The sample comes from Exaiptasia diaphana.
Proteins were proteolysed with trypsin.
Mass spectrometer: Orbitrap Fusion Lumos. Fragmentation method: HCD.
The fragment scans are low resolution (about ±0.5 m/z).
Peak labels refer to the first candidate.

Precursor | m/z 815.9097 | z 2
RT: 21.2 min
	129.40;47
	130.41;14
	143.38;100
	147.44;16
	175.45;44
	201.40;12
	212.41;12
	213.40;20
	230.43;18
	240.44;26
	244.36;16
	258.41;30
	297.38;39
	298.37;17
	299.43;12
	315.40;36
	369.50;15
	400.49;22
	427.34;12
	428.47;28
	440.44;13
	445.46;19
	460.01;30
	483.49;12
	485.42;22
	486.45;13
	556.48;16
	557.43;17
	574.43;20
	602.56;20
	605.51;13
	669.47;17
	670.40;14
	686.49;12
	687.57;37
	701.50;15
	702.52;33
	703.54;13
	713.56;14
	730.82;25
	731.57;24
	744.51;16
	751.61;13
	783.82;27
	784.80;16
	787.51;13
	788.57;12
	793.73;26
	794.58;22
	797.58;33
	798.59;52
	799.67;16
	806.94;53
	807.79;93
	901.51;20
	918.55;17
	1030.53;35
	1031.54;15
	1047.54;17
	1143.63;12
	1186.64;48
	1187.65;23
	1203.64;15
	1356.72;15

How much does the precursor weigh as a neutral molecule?
1629.805 Da. Working: subtract the proton mass 1.00728 from the m/z, then multiply by 2.

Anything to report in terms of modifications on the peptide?
Yes, the peptide is modified: carbamidomethylation on the N-terminus.

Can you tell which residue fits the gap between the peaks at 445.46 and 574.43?
That is a gap of 128.97, so it matches glutamate (E) (residue mass 129.04).

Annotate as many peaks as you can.
175.45 y1, 445.46 y3, 574.43 y4, 918.55 y7, 460.01 y7^2, 1047.54 y8, 1203.64 y10, 602.56 y10^2, 687.57 y12^2, 258.41 b2, 315.40 b3, 428.47 b4, 485.42 b5, 713.56 b7, 1186.64 b11, 427.34 y3-18, 557.43 y4-17, 686.49 y5-17, 787.51 y6-17, 901.51 y7-17, 240.44 b2-18, 297.38 b3-18, 143.38 a1, 230.43 a2, 400.49 a4, 556.48 a6 or y4-18, 806.94 precursor-18^2, 1187.65 b11 M+1

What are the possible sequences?
1. [Carbamidomethyl]-LSGIGVENTEENRR (90%)

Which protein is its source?
Fructose-bisphosphate aldolase (A0A913WT73), residues 41 to 54.

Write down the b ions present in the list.
b2, b3, b4, b5, b7 and b11.